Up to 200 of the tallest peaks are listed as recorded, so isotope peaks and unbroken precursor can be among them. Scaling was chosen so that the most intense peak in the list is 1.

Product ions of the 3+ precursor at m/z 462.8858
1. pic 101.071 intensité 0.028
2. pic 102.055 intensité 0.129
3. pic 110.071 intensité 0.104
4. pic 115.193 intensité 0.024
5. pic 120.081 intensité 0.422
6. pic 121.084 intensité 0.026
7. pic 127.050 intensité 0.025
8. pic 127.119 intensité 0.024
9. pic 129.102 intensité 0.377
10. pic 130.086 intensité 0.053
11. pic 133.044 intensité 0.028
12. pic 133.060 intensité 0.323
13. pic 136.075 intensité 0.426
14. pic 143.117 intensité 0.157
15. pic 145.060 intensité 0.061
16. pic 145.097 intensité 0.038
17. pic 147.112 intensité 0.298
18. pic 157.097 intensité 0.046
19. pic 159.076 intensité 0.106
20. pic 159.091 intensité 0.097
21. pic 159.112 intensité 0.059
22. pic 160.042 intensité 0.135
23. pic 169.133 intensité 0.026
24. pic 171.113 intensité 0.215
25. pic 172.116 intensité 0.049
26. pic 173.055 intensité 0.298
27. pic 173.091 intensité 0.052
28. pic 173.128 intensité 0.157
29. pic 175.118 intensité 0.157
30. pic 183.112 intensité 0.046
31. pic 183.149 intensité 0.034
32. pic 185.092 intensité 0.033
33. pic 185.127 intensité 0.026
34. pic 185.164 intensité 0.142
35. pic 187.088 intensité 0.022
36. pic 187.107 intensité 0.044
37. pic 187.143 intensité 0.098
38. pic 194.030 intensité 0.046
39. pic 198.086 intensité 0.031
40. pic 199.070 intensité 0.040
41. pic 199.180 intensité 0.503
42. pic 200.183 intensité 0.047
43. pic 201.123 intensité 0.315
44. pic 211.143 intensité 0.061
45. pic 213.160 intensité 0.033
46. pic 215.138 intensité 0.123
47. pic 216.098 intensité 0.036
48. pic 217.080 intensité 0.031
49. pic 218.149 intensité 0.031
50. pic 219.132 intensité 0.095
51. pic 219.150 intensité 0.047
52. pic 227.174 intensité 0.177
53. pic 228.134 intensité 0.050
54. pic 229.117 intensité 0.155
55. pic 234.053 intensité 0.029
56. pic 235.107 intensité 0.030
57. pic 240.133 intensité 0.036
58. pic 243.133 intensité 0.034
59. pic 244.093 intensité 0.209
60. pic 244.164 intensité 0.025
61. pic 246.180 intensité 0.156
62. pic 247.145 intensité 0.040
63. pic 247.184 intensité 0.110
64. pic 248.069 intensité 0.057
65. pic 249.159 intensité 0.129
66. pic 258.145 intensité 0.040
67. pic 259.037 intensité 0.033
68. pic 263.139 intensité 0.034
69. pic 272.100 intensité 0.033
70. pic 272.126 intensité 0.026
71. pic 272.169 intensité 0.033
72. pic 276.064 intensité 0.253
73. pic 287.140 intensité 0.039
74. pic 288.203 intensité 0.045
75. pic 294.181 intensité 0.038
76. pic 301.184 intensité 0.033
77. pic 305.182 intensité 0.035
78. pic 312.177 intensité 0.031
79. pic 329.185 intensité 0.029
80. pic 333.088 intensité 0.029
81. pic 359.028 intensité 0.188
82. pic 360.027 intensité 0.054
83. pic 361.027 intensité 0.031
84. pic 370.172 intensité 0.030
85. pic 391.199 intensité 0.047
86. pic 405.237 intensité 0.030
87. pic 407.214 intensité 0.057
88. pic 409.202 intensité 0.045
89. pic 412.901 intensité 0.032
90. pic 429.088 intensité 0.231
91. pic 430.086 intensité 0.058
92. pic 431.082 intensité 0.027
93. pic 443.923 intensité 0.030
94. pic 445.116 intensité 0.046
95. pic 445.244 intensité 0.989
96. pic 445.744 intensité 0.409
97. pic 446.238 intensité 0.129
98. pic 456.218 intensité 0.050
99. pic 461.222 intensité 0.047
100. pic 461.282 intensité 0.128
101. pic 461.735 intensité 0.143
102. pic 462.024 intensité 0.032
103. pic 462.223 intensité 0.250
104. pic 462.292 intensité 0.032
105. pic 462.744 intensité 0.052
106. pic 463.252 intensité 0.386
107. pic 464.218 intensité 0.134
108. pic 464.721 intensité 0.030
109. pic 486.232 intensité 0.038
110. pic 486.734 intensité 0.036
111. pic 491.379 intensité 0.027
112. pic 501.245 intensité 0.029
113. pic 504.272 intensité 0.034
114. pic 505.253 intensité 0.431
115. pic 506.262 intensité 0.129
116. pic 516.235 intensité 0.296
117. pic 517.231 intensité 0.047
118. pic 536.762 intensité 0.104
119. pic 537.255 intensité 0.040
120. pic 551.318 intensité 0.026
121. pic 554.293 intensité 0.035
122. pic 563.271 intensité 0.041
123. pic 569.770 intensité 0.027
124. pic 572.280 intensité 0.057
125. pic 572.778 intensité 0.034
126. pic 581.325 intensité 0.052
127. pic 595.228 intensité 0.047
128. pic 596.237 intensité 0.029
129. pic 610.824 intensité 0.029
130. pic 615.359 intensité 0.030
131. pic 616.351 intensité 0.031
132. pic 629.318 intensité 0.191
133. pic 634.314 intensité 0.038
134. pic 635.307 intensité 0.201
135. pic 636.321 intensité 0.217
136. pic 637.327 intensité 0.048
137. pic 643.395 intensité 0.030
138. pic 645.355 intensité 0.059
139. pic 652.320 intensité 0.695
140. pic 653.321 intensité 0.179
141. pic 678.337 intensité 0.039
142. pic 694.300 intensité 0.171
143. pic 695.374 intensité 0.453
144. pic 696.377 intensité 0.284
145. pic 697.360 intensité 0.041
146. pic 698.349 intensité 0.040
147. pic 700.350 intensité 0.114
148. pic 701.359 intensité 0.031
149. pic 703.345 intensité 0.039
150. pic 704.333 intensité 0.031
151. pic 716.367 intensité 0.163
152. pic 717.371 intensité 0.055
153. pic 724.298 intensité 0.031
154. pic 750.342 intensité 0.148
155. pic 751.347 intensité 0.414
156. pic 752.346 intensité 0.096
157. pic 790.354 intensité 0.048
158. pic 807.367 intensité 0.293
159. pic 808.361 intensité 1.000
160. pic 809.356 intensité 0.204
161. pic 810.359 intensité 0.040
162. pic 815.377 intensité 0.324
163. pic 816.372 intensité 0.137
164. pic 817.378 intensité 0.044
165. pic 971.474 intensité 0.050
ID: DGAATGVDAICTHR
P(correct): 99%
Mods: none; Elemental formula: C55H91N19O21S; Explained intensity: 13%; Order not fixed by the main ion series: G6-V7, C11-T12
Assigned peaks: H immonium 110.071, a2 145.060, b2 173.055, y1 175.118, a3 216.098, b3 244.093, y2 312.177, y9++ 486.232, y9++ isotope 486.734, y4 516.235, y10++ 536.762, y11-H2O++ 563.271, y11++ 572.280, y11++ isotope 572.778, y5 629.318, y13++ 636.321, y6 700.350, y6 isotope 701.359, y7 815.377, y9 971.474

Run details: The sample derives from Homo sapiens. Global proteomics of tracheal aspirate and plasma from intubated extremely premature infants with lung injury, to find the composition and origin of lung fluid proteins and candidate biomarkers of later respiratory outcome. This deposit contains tracheal aspirate and plasma runs from different infants. Conditions of this sample: material: tracheal aspirate; clinical group: intubated premature infant with lung injury. Enzyme: trypsin. Measured on Q Exactive (HCD).